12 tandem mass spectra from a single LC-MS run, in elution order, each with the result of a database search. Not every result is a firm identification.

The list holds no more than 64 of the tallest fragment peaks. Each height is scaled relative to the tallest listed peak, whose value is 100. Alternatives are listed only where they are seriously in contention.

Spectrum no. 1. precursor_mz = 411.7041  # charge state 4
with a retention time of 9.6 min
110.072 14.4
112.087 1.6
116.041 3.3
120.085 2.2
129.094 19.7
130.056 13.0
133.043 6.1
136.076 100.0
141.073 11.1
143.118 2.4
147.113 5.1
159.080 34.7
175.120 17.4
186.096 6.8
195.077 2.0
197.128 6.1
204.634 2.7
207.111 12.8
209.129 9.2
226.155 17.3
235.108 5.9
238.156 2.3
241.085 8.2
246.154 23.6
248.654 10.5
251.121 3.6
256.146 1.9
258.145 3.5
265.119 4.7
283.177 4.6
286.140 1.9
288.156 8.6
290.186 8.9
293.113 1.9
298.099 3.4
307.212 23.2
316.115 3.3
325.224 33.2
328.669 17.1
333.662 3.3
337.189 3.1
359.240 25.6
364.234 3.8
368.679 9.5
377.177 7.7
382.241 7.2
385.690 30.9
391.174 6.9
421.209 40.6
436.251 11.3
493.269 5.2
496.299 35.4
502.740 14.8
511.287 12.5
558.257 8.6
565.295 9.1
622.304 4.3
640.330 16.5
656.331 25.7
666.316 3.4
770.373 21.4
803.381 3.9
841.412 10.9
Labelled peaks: {"175.120": "y1 +R", "246.154": "y2 +A", "359.240": "y3 +L", "496.299": "y4 +H", "248.654": "y4²⁺", "656.331": "y5 +C(+57.02)", "328.669": "y5²⁺", "770.373": "y6 +N", "385.690": "y6²⁺", "841.412": "y7 +A", "421.209": "y7²⁺", "502.740": "y8²⁺ +Y", "283.177": "b2 +(+57.02)-KP", "382.241": "b3 +V", "511.287": "b4 +E", "256.146": "b4²⁺", "640.330": "b5 +E", "377.177": "y6-NH3²⁺", "558.257": "y9-H2O²⁺", "364.234": "b3-H2O", "197.128": "int(PV)", "207.111": "int(YA-CO)", "235.108": "int(YA)", "265.119": "int(EY-CO)", "293.113": "int(EY)", "298.099": "int(C(+57.02)H)", "110.072": "H immonium", "112.087": "R-NH3 immonium", "133.043": "C(cam) immonium", "136.076": "Y immonium"}
Leading candidate: (+57.02)-KPVEEYANC(+57.02)HLAR
Confidence: 30%
Other candidates: K(+57.02)PVEEYANC(+57.02)HLAR (prob. 30%); KPVE(+57.02)EYANC(+57.02)HLAR (prob. 15%)
Precursor neutral mass: 1642.787 Da

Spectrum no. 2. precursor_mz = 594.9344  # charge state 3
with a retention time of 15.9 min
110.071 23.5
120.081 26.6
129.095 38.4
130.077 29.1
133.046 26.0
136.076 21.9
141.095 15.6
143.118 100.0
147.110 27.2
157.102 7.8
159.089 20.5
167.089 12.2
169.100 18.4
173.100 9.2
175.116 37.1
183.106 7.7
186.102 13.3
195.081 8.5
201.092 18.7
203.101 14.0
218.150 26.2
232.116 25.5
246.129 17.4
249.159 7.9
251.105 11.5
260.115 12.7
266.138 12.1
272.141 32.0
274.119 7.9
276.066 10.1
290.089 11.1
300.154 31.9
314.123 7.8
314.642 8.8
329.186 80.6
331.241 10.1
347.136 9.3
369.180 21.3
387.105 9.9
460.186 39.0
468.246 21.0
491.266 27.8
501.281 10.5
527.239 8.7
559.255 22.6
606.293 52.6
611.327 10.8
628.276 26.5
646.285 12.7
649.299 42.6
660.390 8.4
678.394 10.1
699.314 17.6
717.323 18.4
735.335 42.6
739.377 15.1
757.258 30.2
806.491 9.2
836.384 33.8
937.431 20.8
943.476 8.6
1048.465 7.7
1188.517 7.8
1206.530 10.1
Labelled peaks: {"147.110": "y1 +K", "218.150": "y2 +A", "491.266": "y4 +C(+57.02)I", "606.293": "y5 +D", "735.335": "y6 +E", "836.384": "y7 +T", "937.431": "y8 +T", "300.154": "b2 +(+57.02)-IE", "460.186": "b3 +C(+57.02)", "559.255": "b4 +V", "646.285": "b5 +S", "717.323": "b6 +A", "1048.465": "b9 +ETT", "1206.530": "y11-H2O", "628.276": "b5-H2O", "699.314": "b6-H2O", "143.118": "a1", "347.136": "int(C(+57.02)VS)"}
Leading candidate: (+57.02)-IEC(+57.02)VSAETTEDC(+57.02)IAK
Confidence: 70%
Other candidates: IE(+57.02)C(+57.02)VSAETTEDC(+57.02)IAK (prob. 5%)
Precursor neutral mass: 1781.781 Da

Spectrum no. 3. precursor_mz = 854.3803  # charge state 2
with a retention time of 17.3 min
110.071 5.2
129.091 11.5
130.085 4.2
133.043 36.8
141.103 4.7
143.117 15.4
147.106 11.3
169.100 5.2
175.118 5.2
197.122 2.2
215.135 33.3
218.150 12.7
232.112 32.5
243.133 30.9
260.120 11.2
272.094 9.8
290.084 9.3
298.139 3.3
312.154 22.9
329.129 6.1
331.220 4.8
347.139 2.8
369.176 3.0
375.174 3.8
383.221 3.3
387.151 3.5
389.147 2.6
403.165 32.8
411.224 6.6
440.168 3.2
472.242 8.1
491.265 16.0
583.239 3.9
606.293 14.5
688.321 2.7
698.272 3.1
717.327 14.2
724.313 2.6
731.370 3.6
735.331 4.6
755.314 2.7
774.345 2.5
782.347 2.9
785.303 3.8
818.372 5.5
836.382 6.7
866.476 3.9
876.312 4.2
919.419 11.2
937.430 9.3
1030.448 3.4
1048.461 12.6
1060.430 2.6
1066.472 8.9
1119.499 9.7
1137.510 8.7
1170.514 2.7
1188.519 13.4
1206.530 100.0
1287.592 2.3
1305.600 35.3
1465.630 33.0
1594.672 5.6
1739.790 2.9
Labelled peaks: none made
Leading candidate: unidentified
Precursor neutral mass: 1706.746 Da

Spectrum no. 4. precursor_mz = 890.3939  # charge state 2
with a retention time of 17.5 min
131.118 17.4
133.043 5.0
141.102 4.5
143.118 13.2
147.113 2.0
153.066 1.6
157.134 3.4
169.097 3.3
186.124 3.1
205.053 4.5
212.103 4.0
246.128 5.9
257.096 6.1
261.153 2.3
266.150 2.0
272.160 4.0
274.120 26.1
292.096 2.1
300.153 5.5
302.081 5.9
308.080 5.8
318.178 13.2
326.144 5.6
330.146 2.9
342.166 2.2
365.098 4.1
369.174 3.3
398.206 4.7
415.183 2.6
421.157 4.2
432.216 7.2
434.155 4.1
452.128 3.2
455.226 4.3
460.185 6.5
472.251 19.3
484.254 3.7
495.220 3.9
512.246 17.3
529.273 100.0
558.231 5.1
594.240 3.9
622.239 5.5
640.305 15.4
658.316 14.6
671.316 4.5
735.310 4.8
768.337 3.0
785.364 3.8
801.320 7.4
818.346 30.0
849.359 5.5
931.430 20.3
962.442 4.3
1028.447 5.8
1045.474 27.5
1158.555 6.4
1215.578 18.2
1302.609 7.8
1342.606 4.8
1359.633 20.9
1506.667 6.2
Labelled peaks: {"318.178": "y2 +NK(+57.02)", "432.216": "y3 +N", "529.273": "y4 +P", "658.316": "y5 +E", "818.346": "y6 +C(+57.02)", "931.430": "y7 +L", "1045.474": "y8 +N", "1158.555": "y9 +L", "1215.578": "y10 +G", "1302.609": "y11 +S", "1359.633": "y12 +G", "1506.667": "y13 +M(+15.99)", "274.120": "b2 +LC(+57.02)", "421.157": "b3 +M(+15.99)", "735.310": "b7", "849.359": "b8 +N", "962.442": "b9 +L", "186.124": "y1-H2O", "512.246": "y4-NH3", "640.305": "y5-H2O", "801.320": "y6-NH3", "1028.447": "y8-NH3", "1342.606": "y12-NH3", "671.316": "y12-H2O²⁺", "558.231": "b6-CH4SO", "785.364": "b8-CH4SO", "246.128": "a2", "212.103": "int(PN)", "292.096": "int(M(+15.99)GS)", "326.144": "int(PNN)", "365.098": "int(C(+57.02)M(+15.99)G)", "452.128": "int(C(+57.02)M(+15.99)GS)", "133.043": "C(cam) immonium"}
Leading candidate: LC(+57.02)M(+15.99)GSGLNLC(+57.02)EPNNK(+57.02)
Confidence: 30%
Other candidates: LC(+57.02)M(+15.99)GSGLNLC(+57.02)E(+57.02)PNNK (prob. 30%)
Precursor neutral mass: 1778.773 Da

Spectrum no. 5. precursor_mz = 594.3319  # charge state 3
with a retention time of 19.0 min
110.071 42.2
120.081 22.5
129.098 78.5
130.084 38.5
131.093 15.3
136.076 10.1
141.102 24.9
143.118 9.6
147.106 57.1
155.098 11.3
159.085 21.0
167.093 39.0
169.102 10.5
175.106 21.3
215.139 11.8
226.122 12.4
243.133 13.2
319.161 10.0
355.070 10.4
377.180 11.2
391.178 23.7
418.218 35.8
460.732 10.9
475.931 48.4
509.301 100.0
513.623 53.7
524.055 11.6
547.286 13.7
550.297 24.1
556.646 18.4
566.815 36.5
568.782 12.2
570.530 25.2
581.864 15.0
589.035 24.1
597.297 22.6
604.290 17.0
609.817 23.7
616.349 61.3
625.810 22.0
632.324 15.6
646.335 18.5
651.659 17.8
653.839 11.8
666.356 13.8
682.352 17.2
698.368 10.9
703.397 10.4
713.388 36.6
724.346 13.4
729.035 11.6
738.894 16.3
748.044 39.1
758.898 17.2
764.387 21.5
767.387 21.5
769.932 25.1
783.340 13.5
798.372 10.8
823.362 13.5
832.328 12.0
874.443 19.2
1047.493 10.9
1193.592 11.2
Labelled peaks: {"509.301": "y9²⁺", "566.815": "y10²⁺ +D", "616.349": "y11²⁺ +V", "713.388": "y12²⁺ +H(+57.02)", "475.931": "y12³⁺", "769.932": "y13²⁺ +L", "513.623": "y13³⁺", "243.133": "b2 +LE", "550.297": "b4 +LH(+57.02)", "764.387": "b6 +VD", "215.139": "a2", "110.071": "H immonium"}
Leading candidate: LELH(+57.02)VDGPPPRPQLR
Confidence: 40%
Other candidates: -
Precursor neutral mass: 1779.974 Da

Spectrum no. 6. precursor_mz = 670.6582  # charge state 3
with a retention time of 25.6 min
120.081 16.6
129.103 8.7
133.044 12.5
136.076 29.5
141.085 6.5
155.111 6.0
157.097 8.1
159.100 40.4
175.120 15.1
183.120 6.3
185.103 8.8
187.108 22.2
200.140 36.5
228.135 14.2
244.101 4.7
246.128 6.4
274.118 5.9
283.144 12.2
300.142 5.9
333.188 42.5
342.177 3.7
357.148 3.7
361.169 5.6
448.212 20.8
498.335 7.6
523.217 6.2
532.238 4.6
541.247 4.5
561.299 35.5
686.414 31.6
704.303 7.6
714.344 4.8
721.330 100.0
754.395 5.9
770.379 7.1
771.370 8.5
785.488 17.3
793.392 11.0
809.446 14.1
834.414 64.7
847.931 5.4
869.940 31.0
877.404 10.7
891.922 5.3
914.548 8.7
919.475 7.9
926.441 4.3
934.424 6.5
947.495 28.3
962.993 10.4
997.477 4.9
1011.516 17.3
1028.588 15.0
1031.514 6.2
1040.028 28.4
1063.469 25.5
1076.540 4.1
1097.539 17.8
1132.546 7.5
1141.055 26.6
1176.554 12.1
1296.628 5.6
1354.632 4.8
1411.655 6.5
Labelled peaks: {"175.120": "y1 +R", "333.188": "y3 +GT", "448.212": "y4 +D", "561.299": "y5 +L", "721.330": "y6 +C(+57.02)", "361.169": "y6²⁺", "834.414": "y7 +L", "947.495": "y8 +L", "1076.540": "y9 +E", "1354.632": "y11 +DY", "770.379": "y12²⁺ +K(+57.02)", "891.922": "y14²⁺ +NE", "228.135": "b2 +NL", "342.177": "b3 +N", "771.370": "b6 +EK(+57.02)D", "934.424": "b7 +Y", "1063.469": "b8 +E", "532.238": "b8²⁺", "1176.554": "b9 +L", "704.303": "y6-NH3", "200.140": "a2", "133.044": "C(cam) immonium", "136.076": "Y immonium"}
Leading candidate: NLNEK(+57.02)DYELLC(+57.02)LDGTR
Confidence: 50%
Other candidates: NLNEKDYE(+57.02)LLC(+57.02)LDGTR (prob. 15%); NLNEKD(+57.02)YELLC(+57.02)LDGTR (prob. 5%)
Precursor neutral mass: 2008.953 Da

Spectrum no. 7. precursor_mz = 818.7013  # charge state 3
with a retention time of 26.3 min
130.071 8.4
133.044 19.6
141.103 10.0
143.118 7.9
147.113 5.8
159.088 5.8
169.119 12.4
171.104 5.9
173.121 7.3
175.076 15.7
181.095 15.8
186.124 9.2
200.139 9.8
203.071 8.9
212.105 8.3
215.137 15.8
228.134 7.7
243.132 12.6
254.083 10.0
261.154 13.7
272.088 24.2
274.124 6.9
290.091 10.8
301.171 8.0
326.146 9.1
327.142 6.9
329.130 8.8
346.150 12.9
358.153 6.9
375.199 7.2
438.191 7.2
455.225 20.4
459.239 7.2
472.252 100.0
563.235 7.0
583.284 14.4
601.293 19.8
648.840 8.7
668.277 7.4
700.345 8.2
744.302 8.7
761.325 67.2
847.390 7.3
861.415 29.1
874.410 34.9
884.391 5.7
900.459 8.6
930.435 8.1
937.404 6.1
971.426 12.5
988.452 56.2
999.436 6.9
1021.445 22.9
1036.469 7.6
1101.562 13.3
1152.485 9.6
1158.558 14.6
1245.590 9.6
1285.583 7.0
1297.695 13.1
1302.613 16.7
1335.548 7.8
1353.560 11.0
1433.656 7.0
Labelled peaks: {"147.113": "y1 +K", "261.154": "y2 +N", "375.199": "y3 +N", "472.252": "y4 +P", "601.293": "y5 +E", "761.325": "y6 +C(+57.02)", "874.410": "y7 +L", "988.452": "y8 +N", "1158.558": "y10 +GL", "1245.590": "y11 +S", "1302.613": "y12 +G", "1433.656": "y13 +M", "861.415": "b7", "1021.445": "b8 +C(+57.02)", "1152.485": "b9 +M", "1353.560": "b12 +GSG", "847.390": "b15²⁺ +LNL", "455.225": "y4-NH3", "583.284": "y5-H2O", "744.302": "y6-NH3", "971.426": "y8-NH3", "1285.583": "y12-NH3", "272.088": "b3-H2O", "1335.548": "b12-H2O", "668.277": "b12-H2O²⁺", "200.139": "int(LN-CO)", "212.105": "int(PN)", "228.134": "int(LN)", "274.124": "int(LC(+57.02))", "326.146": "int(PNN)", "459.239": "int(LC(+57.02)K(+57.02))", "133.044": "C(cam) immonium"}
Leading candidate: DSSLC(+57.02)K(+57.02)LC(+57.02)MGSGLNLC(+57.02)EPNNK
Confidence: 70%
Other candidates: -
Precursor neutral mass: 2453.082 Da

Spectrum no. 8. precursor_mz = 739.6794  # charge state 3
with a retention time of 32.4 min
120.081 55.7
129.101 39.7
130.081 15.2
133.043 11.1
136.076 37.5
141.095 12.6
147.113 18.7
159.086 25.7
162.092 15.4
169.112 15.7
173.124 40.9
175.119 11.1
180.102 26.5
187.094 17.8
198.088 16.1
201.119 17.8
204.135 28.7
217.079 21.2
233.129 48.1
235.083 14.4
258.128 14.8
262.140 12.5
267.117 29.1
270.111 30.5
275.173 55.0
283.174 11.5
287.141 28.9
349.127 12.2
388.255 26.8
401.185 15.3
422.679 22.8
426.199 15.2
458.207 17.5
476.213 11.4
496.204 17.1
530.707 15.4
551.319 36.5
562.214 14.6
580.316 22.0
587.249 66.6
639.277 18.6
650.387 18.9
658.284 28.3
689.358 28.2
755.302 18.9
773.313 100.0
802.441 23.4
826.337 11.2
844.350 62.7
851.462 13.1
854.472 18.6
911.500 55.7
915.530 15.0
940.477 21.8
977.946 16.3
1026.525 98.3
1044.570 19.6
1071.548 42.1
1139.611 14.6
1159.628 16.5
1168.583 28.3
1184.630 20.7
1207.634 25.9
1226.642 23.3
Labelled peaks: {"147.113": "y1 +K", "204.135": "y2 +G", "275.173": "y3 +A", "388.255": "y4 +I", "551.319": "y5 +Y", "650.387": "y6 +V", "854.472": "y8 +GF", "911.500": "y9 +G", "1026.525": "y10 +D", "1139.611": "y11 +L", "1226.642": "y12 +S", "287.141": "b2 +(+42.01)-IM", "401.185": "b3 +N", "458.207": "b4 +G", "587.249": "b5 +E", "658.284": "b6 +A", "773.313": "b7 +D", "844.350": "b8 +A", "129.101": "y1-H2O", "755.302": "b7-H2O", "826.337": "b8-H2O", "120.081": "F immonium", "136.076": "Y immonium"}
Leading candidate: (+42.01)-IMNGEADAM(+15.99)SLDGGFVYIAGK
Confidence: 90%
Other candidates: -
Calculated mass: 2216.0130 Da
Source protein: Serotransferrin (TF, P02787)
Precursor neutral mass: 2216.016 Da

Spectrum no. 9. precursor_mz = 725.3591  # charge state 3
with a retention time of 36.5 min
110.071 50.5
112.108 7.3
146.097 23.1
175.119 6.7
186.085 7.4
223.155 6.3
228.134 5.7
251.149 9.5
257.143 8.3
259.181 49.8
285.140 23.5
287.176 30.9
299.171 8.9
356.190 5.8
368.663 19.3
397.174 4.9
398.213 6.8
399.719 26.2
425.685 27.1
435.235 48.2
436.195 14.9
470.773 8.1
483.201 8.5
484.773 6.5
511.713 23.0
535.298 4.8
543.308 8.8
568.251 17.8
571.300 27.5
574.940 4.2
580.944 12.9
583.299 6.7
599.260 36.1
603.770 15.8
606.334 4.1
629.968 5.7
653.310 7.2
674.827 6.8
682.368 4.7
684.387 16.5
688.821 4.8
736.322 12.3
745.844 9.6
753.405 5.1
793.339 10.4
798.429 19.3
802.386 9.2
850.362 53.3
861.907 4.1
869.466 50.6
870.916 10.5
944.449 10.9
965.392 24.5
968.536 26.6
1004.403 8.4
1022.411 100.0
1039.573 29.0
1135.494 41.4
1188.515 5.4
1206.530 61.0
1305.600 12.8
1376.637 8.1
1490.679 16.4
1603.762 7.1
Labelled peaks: {"175.119": "y1 +R", "436.195": "y3 +TC(+57.02)", "599.260": "y4 +Y", "736.322": "y5 +H", "368.663": "y5²⁺", "793.339": "y6 +G", "397.174": "y6²⁺", "850.362": "y7 +G", "425.685": "y7²⁺", "965.392": "y8 +D", "483.201": "y8²⁺", "1022.411": "y9 +G", "511.713": "y9²⁺", "1135.494": "y10 +L", "568.251": "y10²⁺", "1206.530": "y11 +A", "603.770": "y11²⁺", "1305.600": "y12 +V", "653.310": "y12²⁺", "1376.637": "y13 +A", "688.821": "y13²⁺", "1490.679": "y14 +N", "745.844": "y14²⁺", "1603.762": "y15 +L", "802.386": "y15²⁺", "870.916": "y16²⁺ +H", "580.944": "y16³⁺", "944.449": "y17²⁺ +F", "629.968": "y17³⁺", "287.176": "b2 +(+26.02)-IF", "571.300": "b4 +FH", "684.387": "b5 +L", "798.429": "b6 +N", "399.719": "b6²⁺", "869.466": "b7 +A", "435.235": "b7²⁺", "968.536": "b8 +V", "484.773": "b8²⁺", "1039.573": "b9 +A", "1004.403": "y9-H2O", "1188.515": "y11-H2O", "861.907": "y16-H2O²⁺", "682.368": "b13-H2O²⁺", "259.181": "a2", "543.308": "a4", "186.085": "int(NA)", "223.155": "int(HL-CO)", "228.134": "int(LN)", "251.149": "int(HL)", "299.171": "int(LNA)", "356.190": "int(NAVA)", "110.071": "H immonium"}
Leading candidate: (+26.02)-IFFHLNAVALGDGGHYTC(+57.02)R
Confidence: 85%
Other candidates: -
Calculated mass: 2173.0527 Da
Source protein: Alpha-1B-glycoprotein (A1BG, P04217)
Precursor neutral mass: 2173.055 Da

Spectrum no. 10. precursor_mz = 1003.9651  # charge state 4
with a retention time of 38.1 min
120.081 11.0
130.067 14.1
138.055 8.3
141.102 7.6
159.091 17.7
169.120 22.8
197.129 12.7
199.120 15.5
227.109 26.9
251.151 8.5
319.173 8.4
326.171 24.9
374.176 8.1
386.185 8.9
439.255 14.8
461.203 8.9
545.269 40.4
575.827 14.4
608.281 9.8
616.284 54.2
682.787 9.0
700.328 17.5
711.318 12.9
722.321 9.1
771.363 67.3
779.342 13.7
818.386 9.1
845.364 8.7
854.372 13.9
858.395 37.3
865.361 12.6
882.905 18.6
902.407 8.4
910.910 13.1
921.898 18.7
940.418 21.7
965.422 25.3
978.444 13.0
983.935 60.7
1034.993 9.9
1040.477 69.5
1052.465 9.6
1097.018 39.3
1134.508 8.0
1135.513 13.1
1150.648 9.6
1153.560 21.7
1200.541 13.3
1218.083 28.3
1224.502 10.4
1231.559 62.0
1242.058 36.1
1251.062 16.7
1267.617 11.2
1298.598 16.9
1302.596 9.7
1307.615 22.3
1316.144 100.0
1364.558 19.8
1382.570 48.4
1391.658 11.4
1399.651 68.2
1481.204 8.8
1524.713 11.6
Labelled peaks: {"319.173": "y3 +SGR", "545.269": "y5 +PE", "771.363": "y7 +PE", "386.185": "y7²⁺", "858.395": "y8 +S", "1134.508": "y10 +EF", "1231.559": "y11 +P", "616.284": "y11²⁺", "1302.596": "y12 +A", "1399.651": "y13 +P", "700.328": "y13²⁺", "882.905": "y16²⁺ +E(+21.98)TL", "940.418": "y17²⁺ +D", "983.935": "y18²⁺ +S", "1040.477": "y19²⁺ +L", "1097.018": "y20²⁺ +I", "1153.560": "y21²⁺ +L", "1218.083": "y22²⁺ +E", "1267.617": "y23²⁺ +V", "1316.144": "y24²⁺ +P", "1481.204": "y28²⁺", "1524.713": "y29²⁺ +S", "251.151": "b2 +LH", "608.281": "b5 +DNQ", "722.321": "b6 +N", "779.342": "b7 +G", "965.422": "b8 +W", "1224.502": "b11 +SGD", "1382.570": "b13 +SA", "854.372": "b16²⁺ +PVE", "910.910": "b17²⁺ +L", "1200.541": "b22²⁺", "1251.062": "b23²⁺ +T", "1307.615": "b24²⁺ +L", "1391.658": "b26²⁺ +PA", "1364.558": "b13-H2O", "682.787": "b13-H2O²⁺", "845.364": "b16-H2O²⁺", "902.407": "b17-NH3²⁺", "1242.058": "b23-H2O²⁺", "1298.598": "b24-H2O²⁺", "197.129": "int(PV)", "326.171": "int(PVE)", "439.255": "int(PVEL)", "461.203": "int(PEFS)", "120.081": "F immonium", "159.091": "W immonium"}
Leading candidate: LHDNQNGWSGDSAPVELILSDETLPAPEFSPEPESGR with a sodium ion in place of a proton (+21.982 Da) (unlocalised)
Confidence: 90%
Other candidates: -
Source protein: Alpha-1B-glycoprotein (A1BG, P04217)
Precursor neutral mass: 4011.831 Da

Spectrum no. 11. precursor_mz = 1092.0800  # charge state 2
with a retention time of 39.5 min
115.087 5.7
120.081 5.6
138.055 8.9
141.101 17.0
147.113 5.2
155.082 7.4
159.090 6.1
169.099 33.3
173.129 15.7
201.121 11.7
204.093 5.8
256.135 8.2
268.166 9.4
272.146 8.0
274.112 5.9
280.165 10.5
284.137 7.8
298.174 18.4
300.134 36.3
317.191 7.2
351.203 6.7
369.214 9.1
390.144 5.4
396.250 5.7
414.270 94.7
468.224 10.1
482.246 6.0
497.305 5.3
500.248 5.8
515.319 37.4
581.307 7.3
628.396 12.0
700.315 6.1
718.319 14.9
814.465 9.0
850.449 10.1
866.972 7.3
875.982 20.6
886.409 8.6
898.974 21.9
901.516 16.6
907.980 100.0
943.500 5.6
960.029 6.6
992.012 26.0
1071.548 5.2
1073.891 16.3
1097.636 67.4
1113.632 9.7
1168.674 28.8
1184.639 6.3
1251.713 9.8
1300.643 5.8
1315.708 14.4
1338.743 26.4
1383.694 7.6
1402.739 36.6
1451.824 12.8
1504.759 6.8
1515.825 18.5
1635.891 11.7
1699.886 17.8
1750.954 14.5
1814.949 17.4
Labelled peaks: {"147.113": "y1 +K", "414.270": "y4 +PGL", "515.319": "y5 +T", "901.516": "y8 +SWI", "1097.636": "y10 +PV", "1168.674": "y11 +A", "1315.708": "y12 +M(+15.99)", "1402.739": "y13 +S", "1515.825": "y14 +L", "1814.949": "y16 +PW(+15.99)", "907.980": "y16²⁺", "943.500": "y17²⁺ +A", "201.121": "b2 +SL", "298.174": "b3 +P", "369.214": "b4 +A", "497.305": "y5-H2O", "1251.713": "y12-CH4SO", "1338.743": "y13-CH4SO", "1451.824": "y14-CH4SO", "1699.886": "y15-H2O", "1750.954": "y16-CH4SO", "875.982": "y16-CH4SO²⁺", "898.974": "y16-H2O²⁺", "280.165": "b3-H2O", "351.203": "b4-H2O", "850.449": "b8-H2O", "173.129": "a2", "141.101": "int(PA-CO)", "155.082": "int(PG)", "169.099": "int(PA)", "268.166": "int(APV)", "300.134": "int(PW(+15.99))", "468.224": "int(PAPW(+15.99))", "500.248": "int(PW(+15.99)LS)", "581.307": "int(PAPW(+15.99)L)", "718.319": "int(PW(+15.99)LSM(+15.99)A)", "159.090": "W immonium"}
Leading candidate: SLPAPW(+15.99)LSM(+15.99)APVSWITPGLK
Confidence: 70%
Other candidates: -
Precursor neutral mass: 2182.145 Da

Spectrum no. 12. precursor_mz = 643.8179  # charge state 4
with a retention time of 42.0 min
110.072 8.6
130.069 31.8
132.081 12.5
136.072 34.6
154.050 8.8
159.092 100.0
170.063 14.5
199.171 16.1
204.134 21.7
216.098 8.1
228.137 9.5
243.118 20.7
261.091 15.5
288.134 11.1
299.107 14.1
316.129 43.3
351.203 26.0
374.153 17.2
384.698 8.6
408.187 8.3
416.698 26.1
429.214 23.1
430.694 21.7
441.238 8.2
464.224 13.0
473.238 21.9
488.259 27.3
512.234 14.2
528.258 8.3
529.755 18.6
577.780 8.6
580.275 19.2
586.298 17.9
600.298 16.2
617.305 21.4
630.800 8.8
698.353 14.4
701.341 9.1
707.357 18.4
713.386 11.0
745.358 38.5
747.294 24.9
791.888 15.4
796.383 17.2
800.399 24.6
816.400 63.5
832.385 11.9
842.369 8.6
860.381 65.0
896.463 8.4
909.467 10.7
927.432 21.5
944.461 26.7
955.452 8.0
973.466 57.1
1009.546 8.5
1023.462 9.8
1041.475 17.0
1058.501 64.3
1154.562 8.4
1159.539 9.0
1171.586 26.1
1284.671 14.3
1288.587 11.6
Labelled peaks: {"204.134": "y2 +GK", "351.203": "y3 +F", "488.259": "y4 +H", "617.305": "y5 +E", "745.358": "y6 +Q", "816.400": "y7 +A", "944.461": "y8 +Q", "1058.501": "y9 +N", "529.755": "y9²⁺", "1171.586": "y10 +L", "586.298": "y10²⁺", "1284.671": "y11 +L", "707.357": "y12²⁺ +E", "800.399": "y13²⁺ +W", "261.091": "b2 +(+42.01)-SM", "747.294": "b7", "374.153": "b7²⁺", "860.381": "b8 +L", "430.694": "b8²⁺", "973.466": "b9 +I", "1159.539": "b10 +W", "580.275": "b10²⁺", "1288.587": "b11 +E", "701.341": "b12²⁺ +L", "927.432": "y8-NH3", "464.224": "y8-NH3²⁺", "1041.475": "y9-NH3", "1154.562": "y10-NH3", "577.780": "y10-NH3²⁺", "698.353": "y12-H2O²⁺", "791.888": "y13-NH3²⁺", "842.369": "b8-H2O", "955.452": "b9-H2O", "832.385": "a8", "288.134": "int(WE-CO)", "316.129": "int(WE)", "429.214": "int(IWE)", "110.072": "H immonium", "159.092": "W immonium"}
Leading candidate: (+42.01)-SMGGKEDLIWELLNQAQEHFGK
Confidence: 55%
Other candidates: -
Precursor neutral mass: 2571.242 Da

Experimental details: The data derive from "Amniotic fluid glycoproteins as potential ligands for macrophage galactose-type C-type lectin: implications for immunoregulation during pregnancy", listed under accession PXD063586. Organism(s): Homo sapiens. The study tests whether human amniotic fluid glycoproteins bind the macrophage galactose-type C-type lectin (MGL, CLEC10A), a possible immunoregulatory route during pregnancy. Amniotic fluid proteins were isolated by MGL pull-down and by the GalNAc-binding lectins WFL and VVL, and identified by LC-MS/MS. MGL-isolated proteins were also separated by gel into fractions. Experimental condition: material: amniotic fluid. The proteins had been digested by trypsin. The mass spectrometer was Orbitrap Exploris 480.